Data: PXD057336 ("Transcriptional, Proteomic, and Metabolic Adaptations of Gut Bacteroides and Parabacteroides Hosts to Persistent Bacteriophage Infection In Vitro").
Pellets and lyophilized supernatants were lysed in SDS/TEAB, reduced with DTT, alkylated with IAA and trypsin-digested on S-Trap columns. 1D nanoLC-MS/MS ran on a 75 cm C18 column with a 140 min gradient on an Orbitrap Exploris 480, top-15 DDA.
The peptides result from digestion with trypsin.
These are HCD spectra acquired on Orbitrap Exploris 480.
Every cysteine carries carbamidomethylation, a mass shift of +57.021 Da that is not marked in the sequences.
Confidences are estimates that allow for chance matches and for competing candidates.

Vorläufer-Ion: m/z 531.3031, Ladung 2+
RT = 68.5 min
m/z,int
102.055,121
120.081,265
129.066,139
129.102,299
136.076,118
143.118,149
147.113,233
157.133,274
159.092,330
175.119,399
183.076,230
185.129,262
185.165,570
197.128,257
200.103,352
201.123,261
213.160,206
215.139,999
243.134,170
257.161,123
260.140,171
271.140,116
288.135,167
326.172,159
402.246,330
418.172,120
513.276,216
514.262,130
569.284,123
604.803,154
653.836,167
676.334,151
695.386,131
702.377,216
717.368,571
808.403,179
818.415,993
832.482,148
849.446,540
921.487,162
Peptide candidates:
- VLFNDVNLK	90%
Chemical formula: C49H80N12O14
Calculated monoisotopic mass: 1060.5917 Da
Precursor mass error: -0.0 ppm
Bond coverage: 3 of 8
Observed mass: 1060.592 Da
Labelled peaks: 120.081: Imm-F | 129.102: y(1)-H2O | 147.113: y(1) | 185.165: a(2) | 213.160: b(2) | 702.377: y(6) | 849.446: y(7)